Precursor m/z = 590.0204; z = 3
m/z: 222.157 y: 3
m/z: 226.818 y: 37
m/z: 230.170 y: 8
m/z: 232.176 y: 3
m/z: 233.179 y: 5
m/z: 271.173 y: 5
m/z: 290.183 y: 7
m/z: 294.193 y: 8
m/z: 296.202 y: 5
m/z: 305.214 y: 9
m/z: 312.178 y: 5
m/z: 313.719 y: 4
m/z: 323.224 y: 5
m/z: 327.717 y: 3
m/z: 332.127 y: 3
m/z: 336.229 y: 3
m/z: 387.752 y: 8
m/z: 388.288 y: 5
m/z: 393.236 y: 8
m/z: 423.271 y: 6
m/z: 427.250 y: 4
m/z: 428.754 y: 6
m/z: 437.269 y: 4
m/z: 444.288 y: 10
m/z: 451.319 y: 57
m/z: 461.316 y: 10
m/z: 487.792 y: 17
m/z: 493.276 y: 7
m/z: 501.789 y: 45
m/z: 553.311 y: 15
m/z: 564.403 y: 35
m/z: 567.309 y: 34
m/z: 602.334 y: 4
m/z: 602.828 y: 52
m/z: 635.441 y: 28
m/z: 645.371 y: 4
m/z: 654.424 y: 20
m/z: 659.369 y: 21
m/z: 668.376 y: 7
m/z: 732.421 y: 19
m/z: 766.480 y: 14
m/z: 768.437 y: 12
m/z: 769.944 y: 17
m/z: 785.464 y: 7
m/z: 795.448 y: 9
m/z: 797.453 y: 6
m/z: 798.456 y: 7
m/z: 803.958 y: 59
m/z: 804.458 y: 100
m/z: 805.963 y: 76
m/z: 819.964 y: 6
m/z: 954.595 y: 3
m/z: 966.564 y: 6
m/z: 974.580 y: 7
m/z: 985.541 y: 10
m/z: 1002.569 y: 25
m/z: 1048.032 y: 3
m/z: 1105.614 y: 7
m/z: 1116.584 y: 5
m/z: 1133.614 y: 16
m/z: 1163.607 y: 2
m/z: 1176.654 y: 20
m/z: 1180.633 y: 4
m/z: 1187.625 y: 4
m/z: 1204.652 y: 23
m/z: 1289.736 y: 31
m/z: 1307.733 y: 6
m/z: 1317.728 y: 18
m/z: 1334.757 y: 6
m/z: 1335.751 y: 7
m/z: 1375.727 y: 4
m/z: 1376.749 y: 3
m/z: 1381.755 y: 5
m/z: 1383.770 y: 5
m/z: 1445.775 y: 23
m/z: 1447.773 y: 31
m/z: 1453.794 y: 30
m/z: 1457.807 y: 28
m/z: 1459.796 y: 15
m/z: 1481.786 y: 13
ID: [+304.2071]-RPLMAEMALK[+304.2071], 0.99
Calculated mass: 1767.0396 Da
Cleavages seen: 8 of 9
Species: Bdellovibrio bacteriovorus
Precursor neutral mass: 1767.039 Da
Ion assignments: 451.319 y1 +K[+304.2071]; 564.403 y2 +L; 635.441 y3 +A; 766.480 y4 +M; 966.564 y6 +AE; 1307.733 y9 +PLM; 461.316 b1 +[+304.2071]-R; 336.229 b3++ +PL; 437.269 b5++ +MA; 1002.569 b6 +E; 501.789 b6++; 1133.614 b7 +M; 567.309 b7++; 1204.652 b8 +A; 602.828 b8++; 1317.728 b9 +L; 659.369 b9++; 1289.736 y9-H2O; 645.371 y9-H2O++; 271.173 b2-NH3++; 654.424 b3-NH3; 327.717 b3-NH3++; 785.464 b4-NH3; 393.236 b4-NH3++; 428.754 b5-NH3++; 985.541 b6-NH3; 493.276 b6-NH3++; 1116.584 b7-NH3; 1187.625 b8-NH3; 974.580 a6; 1105.614 a7; 1176.654 a8; 332.127 int MAE; 305.214 intact tag

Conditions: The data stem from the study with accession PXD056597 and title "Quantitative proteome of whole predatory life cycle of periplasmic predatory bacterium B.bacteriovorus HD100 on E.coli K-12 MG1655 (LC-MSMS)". Species sampled: Bdellovibrio bacteriovorus HD100. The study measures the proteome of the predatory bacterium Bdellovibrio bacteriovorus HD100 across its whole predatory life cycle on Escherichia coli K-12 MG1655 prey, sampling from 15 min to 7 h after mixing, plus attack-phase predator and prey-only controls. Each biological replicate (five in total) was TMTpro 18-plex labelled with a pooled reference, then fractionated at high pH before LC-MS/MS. Sample conditions: strain: HD100 and K-12 MG1655; material: cell pellet; genotype: wild type; medium: Ca/HEPES buffer. The protein sample was treated with trypsin for digestion. The data come from Orbitrap Fusion Lumos.